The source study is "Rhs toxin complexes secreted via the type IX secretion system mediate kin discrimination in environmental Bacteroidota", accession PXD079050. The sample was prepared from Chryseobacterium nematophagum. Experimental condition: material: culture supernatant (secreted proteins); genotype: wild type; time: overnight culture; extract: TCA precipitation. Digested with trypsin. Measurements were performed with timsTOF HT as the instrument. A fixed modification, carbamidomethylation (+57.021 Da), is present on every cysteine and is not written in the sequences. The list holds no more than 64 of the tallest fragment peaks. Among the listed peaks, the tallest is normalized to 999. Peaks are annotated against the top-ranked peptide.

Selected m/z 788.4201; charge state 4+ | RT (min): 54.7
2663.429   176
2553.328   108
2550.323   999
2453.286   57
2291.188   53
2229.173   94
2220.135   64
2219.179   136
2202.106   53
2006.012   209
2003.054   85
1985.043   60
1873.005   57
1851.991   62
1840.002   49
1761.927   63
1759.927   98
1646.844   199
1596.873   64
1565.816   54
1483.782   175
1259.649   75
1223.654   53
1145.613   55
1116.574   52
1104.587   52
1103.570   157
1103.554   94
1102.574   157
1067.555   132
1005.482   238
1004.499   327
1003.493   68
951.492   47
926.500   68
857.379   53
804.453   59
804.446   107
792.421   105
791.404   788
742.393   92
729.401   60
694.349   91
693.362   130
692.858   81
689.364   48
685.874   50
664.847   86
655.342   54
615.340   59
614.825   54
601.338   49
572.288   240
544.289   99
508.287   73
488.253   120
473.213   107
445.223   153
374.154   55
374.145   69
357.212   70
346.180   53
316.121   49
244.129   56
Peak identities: 2550.323 [y24] | 791.404 [y7] | 2663.429 [y25] | 2219.179 [y21] | 1067.555 [y9] | 488.253 [b5] | 792.421 [y15-H2O++] | 1103.554 [b11] | 2229.173 [b22-H2O] | 694.349 [y6] | 508.287 [y4] | 357.212 [internal-ITAA] | 926.500 [y17++] | 1851.991 [y17] | 1985.043 [b20] | 2453.286 [y23] | 244.129 [internal-TAA] | 1145.613 [y22++] | 346.180 [b3] | 1223.654 [y11] | 601.338 [b6]
Best match: MITAALPYANGPVHIGHLAGVYIPADVYAR
Reliability: probable
Precursor error: +0.9 ppm
Share of listed intensity explained: 45%
Bonds covered: 14 of 29
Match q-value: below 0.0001
From protein: Methionine--tRNA ligase (metG, A0A3M7LAG3)
Taxon: Chryseobacterium nematophagum